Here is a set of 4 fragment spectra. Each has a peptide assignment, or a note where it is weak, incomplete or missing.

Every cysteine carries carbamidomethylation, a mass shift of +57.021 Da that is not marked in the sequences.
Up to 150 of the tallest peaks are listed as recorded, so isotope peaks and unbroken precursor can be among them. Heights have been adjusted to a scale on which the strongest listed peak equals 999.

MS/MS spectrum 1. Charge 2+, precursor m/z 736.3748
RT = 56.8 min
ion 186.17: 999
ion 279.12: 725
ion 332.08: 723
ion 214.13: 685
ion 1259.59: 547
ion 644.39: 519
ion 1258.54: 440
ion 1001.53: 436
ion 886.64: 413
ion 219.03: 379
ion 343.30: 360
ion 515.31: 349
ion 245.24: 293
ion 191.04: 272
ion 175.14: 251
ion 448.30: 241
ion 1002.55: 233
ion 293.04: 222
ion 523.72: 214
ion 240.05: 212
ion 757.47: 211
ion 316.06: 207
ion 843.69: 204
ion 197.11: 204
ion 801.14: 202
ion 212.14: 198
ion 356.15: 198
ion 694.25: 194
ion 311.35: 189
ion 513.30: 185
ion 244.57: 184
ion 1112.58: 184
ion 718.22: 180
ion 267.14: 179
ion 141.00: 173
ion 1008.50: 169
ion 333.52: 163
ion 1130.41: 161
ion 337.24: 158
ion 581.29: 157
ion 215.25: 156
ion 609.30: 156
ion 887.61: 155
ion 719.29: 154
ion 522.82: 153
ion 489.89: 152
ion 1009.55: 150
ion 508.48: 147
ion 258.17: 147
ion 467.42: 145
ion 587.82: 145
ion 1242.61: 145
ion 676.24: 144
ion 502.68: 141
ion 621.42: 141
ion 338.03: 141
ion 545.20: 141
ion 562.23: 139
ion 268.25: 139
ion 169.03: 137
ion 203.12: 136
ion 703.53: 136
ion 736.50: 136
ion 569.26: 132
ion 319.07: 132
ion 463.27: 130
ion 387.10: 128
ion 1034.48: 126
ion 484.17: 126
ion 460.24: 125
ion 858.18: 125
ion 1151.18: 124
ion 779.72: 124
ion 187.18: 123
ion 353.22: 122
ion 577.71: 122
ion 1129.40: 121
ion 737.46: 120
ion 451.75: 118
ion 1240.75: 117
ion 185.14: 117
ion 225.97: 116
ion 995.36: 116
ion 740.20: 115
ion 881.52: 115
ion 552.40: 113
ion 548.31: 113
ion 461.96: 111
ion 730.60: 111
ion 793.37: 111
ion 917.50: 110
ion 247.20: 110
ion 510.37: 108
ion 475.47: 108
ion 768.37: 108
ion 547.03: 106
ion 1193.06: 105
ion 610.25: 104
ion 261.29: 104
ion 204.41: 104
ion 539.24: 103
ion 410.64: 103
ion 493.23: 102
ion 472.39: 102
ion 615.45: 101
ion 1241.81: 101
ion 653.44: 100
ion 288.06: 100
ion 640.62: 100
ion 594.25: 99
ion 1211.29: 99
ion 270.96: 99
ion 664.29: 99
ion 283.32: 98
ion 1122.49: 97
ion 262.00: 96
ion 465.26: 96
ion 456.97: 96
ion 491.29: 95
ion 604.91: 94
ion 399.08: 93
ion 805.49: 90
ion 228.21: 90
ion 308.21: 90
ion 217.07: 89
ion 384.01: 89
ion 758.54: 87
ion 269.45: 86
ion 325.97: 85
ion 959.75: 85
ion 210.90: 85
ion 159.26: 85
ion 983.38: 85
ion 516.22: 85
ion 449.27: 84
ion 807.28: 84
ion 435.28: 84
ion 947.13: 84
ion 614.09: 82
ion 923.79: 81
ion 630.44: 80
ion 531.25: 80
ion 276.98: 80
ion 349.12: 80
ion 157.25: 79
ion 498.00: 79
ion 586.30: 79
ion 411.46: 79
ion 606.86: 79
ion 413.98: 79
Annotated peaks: [(186.17, "a2"), (214.13, "b2"), (644.39, "y5"), (1258.54, "y10"), (1001.53, "y8"), (886.64, "y7"), (343.30, "b3"), (515.31, "y4"), (175.14, "y1"), (1002.55, "y8 iso1"), (757.47, "y6"), (197.11, "b2-NH3"), (1112.58, "y9-NH3"), (887.61, "y7 iso1"), (569.26, "b5-NH3"), (758.54, "y6 iso1"), (516.22, "y4 iso1"), (157.25, "y1-H2O"), (586.30, "b5")]
Peptide candidates:
1. NVEQDELQ(+0.98)QVIR - 0.95
2. NVEQDELQQ(+0.98)VIR - 0.05
The site of the modification is ambiguous.

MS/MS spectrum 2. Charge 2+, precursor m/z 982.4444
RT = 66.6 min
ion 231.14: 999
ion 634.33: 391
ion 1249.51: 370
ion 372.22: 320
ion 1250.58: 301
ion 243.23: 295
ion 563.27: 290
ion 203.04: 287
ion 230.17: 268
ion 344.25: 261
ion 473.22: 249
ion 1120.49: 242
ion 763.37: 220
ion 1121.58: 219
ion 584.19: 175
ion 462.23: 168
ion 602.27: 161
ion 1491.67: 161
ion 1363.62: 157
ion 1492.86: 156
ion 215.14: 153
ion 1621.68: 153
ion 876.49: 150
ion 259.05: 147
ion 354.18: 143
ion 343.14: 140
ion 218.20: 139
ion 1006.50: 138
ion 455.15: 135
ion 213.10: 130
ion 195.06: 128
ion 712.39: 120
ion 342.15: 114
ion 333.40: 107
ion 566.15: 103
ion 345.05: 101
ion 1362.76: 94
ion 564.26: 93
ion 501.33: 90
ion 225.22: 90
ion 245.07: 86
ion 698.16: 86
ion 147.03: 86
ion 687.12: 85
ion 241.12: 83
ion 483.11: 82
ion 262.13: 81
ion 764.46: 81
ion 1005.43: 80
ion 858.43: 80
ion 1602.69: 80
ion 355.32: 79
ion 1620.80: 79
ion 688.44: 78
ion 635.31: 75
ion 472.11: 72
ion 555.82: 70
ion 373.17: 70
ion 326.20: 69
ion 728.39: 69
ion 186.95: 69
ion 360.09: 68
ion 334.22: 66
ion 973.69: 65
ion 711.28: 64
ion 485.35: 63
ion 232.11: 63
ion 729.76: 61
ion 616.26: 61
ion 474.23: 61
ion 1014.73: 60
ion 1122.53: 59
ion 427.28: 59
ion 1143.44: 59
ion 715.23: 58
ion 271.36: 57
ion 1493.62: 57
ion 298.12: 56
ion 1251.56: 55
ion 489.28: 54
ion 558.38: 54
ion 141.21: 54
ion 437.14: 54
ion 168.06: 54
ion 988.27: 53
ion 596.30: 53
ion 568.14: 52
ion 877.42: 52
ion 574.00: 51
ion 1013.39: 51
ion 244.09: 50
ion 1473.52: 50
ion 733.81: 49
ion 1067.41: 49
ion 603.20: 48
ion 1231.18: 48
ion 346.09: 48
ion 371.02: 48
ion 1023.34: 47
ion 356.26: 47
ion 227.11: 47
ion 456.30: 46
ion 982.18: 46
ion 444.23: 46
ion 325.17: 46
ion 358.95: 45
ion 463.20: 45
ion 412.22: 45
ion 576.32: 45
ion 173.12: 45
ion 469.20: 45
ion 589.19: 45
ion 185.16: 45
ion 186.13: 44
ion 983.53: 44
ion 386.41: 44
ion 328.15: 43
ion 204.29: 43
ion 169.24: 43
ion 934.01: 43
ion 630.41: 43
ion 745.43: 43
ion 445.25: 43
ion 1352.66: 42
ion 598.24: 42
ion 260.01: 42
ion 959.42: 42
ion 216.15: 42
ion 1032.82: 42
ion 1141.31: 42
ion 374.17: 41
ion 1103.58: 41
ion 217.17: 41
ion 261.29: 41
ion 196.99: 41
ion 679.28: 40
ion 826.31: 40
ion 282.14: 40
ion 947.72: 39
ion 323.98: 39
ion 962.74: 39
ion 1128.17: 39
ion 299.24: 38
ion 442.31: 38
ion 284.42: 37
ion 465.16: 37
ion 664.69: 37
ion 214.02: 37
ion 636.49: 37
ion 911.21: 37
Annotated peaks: [(231.14, "b2"), (634.33, "y6"), (1249.51, "y11"), (1250.58, "y11 iso1"), (563.27, "y5"), (203.04, "a2"), (344.25, "b3"), (473.22, "b4"), (1120.49, "y10"), (763.37, "y7"), (584.19, "b5-H2O"), (462.23, "y4"), (602.27, "b5"), (1491.67, "y13"), (1492.86, "y13 iso1"), (876.49, "y8"), (218.20, "y2"), (455.15, "b4-H2O"), (213.10, "b2-H2O"), (1362.76, "y12"), (564.26, "y5 iso1"), (147.03, "y1"), (764.46, "y7 iso1"), (1005.43, "y9"), (1602.69, "y14-H2O"), (1620.80, "y14"), (635.31, "y6 iso1"), (326.20, "b3-H2O"), (474.23, "b4 iso1"), (877.42, "y8 iso1"), (603.20, "b5 iso1"), (444.23, "y4-H2O"), (463.20, "y4 iso1"), (745.43, "y7-H2O"), (959.42, "b8"), (826.31, "b7-H2O")]
Peptide candidates:
1. TQ(+0.98)LEELEDELQ(+0.98)ATEDAK - 0.95

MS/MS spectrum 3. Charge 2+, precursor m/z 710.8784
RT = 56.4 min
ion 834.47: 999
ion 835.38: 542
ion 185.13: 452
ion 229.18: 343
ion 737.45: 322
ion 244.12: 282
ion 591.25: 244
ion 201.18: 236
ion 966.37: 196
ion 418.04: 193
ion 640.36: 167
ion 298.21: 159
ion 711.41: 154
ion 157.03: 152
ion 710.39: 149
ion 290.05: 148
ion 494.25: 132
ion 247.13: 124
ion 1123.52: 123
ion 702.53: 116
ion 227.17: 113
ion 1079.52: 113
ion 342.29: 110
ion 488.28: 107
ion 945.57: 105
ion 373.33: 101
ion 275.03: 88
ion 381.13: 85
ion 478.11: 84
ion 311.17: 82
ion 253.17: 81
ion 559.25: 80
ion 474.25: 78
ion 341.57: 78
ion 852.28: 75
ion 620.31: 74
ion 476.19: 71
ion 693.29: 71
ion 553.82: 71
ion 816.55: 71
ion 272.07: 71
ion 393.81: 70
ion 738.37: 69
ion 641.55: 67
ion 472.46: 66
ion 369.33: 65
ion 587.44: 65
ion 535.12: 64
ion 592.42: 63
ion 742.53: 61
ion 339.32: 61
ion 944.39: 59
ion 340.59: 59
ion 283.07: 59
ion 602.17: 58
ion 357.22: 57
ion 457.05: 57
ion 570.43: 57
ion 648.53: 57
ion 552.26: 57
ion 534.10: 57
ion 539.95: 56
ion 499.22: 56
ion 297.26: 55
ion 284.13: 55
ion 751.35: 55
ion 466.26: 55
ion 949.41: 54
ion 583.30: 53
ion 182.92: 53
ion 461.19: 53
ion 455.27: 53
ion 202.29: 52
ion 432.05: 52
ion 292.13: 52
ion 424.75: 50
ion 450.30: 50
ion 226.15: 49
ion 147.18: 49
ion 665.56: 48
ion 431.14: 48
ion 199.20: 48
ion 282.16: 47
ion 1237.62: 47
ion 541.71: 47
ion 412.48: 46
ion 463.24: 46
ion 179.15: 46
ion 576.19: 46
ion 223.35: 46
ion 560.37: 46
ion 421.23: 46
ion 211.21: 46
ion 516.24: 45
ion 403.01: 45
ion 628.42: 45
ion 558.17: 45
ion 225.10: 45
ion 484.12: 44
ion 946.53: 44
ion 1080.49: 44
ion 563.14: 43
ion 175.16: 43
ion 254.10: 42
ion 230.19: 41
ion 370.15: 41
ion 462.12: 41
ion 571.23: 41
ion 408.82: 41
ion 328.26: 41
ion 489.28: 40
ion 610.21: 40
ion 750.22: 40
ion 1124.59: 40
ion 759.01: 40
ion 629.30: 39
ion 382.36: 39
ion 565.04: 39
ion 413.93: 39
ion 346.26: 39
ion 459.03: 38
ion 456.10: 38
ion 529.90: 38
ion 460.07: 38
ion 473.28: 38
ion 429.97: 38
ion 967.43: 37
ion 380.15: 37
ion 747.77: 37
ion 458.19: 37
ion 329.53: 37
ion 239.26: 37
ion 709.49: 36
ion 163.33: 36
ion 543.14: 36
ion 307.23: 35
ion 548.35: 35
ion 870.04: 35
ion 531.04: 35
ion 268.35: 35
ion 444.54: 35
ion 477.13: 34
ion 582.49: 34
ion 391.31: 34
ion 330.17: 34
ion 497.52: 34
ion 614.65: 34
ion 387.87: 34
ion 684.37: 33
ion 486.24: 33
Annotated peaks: [(834.47, "y8"), (835.38, "y8 iso1"), (185.13, "b2"), (737.45, "y7"), (244.12, "y2"), (418.04, "y8++"), (640.36, "y6"), (298.21, "b3"), (157.03, "a2"), (1123.52, "y10"), (227.17, "y2-NH3"), (945.57, "y9-H2O"), (559.25, "a5"), (738.37, "y7 iso1"), (641.55, "y6 iso1"), (357.22, "y3"), (583.30, "y5"), (226.15, "y2-H2O"), (147.18, "y1"), (1124.59, "y10 iso1"), (684.37, "b6"), (486.24, "y4")]
Peptide candidates:
1. LALCQ(+0.98)PPGPELPK - 0.99

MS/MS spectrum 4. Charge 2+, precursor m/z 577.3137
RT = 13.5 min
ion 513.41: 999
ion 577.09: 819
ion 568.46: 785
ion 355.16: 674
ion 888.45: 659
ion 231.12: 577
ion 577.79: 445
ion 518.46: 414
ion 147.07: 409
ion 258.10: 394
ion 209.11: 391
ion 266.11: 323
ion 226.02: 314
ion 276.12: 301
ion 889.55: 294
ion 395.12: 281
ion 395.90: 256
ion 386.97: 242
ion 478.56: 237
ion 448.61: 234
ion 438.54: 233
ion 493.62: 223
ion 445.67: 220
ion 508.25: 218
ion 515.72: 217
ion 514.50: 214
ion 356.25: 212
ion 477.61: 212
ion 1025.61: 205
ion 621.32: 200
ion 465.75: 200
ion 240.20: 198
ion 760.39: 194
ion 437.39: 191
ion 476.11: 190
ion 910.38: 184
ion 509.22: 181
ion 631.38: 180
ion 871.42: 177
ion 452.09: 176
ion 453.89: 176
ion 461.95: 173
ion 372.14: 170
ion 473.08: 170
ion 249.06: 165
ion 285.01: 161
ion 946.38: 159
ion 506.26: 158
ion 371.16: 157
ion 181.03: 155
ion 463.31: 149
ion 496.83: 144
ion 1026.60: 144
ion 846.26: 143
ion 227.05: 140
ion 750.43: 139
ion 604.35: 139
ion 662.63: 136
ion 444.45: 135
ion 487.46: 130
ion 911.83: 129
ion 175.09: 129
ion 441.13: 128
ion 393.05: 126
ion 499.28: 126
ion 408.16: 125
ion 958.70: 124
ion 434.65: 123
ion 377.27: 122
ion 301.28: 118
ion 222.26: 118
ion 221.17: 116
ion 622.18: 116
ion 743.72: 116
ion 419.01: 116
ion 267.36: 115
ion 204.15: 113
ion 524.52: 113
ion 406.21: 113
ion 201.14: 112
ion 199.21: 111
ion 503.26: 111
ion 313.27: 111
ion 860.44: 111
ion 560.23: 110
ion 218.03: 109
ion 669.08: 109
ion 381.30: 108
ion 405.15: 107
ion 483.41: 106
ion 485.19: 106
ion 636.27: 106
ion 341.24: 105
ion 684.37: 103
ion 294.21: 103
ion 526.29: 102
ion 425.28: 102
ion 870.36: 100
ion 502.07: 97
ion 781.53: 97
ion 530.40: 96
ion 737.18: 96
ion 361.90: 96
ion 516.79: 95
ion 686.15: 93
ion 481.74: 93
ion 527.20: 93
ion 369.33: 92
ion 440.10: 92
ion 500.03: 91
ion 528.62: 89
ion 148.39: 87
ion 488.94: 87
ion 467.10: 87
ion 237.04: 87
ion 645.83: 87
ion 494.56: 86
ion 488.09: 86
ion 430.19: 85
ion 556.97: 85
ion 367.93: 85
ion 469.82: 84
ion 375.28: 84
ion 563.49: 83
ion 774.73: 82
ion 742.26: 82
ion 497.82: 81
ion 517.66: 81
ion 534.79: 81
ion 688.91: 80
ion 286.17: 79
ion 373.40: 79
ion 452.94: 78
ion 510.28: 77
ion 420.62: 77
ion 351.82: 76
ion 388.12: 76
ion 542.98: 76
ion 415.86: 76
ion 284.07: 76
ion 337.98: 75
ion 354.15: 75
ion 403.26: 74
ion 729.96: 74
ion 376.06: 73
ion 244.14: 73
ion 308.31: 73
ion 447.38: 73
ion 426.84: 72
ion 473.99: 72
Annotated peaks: [(513.41, "y8++"), (568.46, "parent-H2O++"), (888.45, "y7"), (147.07, "y1"), (258.10, "y2-H2O"), (266.11, "b2"), (276.12, "y2"), (889.55, "y7 iso1"), (760.39, "y6"), (631.38, "y5"), (249.06, "b2-NH3"), (860.44, "b7-H2O"), (405.15, "y3"), (636.27, "b5")]
Peptide candidates:
1. KHQQ(+0.98)LLEEK - 0.65
2. KHQ(+0.98)QLLEEK - 0.30
The site of the modification is ambiguous.

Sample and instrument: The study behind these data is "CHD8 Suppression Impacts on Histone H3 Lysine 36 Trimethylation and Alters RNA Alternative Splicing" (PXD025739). Sample from Homo sapiens. Recorded for this sample: strain: iPSC-derived neural progenitor line GM8330-8; material: nuclear fraction; treatment: CHD8 immunoprecipitation (antibody NB100-60418, C-terminal); extract: co-immunoprecipitate, in-gel trypsin digest. The peptides come from proteins digested with trypsin. Fragmentation by HCD; spectra measured on Orbitrap Fusion. Fragment masses are of low resolution, good to about 0.5 m/z.